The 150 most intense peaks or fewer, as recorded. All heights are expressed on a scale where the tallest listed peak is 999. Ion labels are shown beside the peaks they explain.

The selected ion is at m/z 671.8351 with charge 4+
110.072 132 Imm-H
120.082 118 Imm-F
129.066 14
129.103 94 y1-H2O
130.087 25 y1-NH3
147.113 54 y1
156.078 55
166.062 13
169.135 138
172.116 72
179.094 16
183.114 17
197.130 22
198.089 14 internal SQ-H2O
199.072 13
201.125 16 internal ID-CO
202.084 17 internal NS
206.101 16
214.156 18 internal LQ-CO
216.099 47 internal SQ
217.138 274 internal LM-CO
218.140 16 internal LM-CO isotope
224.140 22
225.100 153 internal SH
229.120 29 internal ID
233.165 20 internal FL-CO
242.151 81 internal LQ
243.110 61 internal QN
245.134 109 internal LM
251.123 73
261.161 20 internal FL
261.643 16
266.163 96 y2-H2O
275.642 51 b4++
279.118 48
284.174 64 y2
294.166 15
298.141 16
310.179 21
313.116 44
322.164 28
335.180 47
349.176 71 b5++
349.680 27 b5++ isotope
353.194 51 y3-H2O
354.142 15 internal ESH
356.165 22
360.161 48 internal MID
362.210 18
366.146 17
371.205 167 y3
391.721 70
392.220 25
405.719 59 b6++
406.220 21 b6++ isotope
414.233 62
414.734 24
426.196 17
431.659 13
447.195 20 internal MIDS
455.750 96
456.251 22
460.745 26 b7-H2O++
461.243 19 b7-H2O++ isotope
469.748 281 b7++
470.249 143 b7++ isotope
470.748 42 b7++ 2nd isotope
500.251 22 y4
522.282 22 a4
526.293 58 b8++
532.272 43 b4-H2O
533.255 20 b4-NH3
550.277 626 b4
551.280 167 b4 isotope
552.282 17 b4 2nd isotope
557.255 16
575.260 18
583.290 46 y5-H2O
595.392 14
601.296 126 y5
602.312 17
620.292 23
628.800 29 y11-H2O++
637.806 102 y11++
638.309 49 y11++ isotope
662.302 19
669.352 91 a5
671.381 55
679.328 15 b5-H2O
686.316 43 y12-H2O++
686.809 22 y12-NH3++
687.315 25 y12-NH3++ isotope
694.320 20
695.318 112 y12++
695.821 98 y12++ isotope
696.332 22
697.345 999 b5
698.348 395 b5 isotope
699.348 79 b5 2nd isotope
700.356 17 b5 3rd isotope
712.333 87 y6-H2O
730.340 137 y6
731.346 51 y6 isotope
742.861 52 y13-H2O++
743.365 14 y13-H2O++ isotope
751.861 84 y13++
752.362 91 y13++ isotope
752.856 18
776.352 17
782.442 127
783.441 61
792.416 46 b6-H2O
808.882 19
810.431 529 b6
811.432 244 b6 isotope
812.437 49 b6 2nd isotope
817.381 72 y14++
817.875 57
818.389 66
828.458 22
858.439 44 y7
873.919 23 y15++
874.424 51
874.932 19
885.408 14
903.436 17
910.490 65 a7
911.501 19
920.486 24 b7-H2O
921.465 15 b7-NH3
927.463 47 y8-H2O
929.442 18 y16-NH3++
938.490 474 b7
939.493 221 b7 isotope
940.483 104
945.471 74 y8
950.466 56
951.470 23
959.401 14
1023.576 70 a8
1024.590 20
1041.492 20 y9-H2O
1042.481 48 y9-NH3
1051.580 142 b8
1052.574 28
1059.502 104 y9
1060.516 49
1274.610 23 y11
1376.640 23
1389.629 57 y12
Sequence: (ac)-HRVDFLQLMIDSQNSKETESHK
Conf.: firm
Elemental formula: C114H182N34O39S
Theoretical neutral mass: 2683.3024 Da
Precursor mass error: +3.3 ppm
Explained intensity: 80%
Protein match: Cytochrome P450 3A4 (CYP3A4, P08684)
Organism: Homo sapiens

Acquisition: Sample: Homo sapiens. Digestion protease: trypsin. The method of fragmentation was HCD.